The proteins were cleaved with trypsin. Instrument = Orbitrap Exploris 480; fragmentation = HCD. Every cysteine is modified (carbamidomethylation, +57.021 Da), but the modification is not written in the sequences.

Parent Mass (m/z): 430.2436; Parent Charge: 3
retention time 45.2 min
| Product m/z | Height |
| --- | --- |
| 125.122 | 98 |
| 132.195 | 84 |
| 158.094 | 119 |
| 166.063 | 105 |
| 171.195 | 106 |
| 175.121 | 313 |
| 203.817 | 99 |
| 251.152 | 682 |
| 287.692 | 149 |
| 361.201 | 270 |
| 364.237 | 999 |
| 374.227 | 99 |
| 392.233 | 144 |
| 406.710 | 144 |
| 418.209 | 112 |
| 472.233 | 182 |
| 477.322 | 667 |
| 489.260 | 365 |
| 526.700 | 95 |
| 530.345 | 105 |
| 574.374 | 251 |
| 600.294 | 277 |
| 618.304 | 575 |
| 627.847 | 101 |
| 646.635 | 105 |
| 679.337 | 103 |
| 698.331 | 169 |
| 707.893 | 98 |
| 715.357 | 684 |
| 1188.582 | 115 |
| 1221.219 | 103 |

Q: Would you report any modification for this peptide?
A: Negative.

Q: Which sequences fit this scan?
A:
  LHILPPEQWR (prob. 0.99)

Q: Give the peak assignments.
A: 158.094 is y1-NH3 | 175.121 is y1 | 251.152 is b2 | 287.692 is b5++ | 361.201 is y2 | 364.237 is b3 | 406.710 is y6++ | 472.233 is y3-NH3 | 477.322 is b4 | 489.260 is y3 | 574.374 is b5 | 600.294 is y4-H2O | 618.304 is y4 | 698.331 is y5-NH3 | 715.357 is y5

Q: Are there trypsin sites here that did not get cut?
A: The peptide contains none.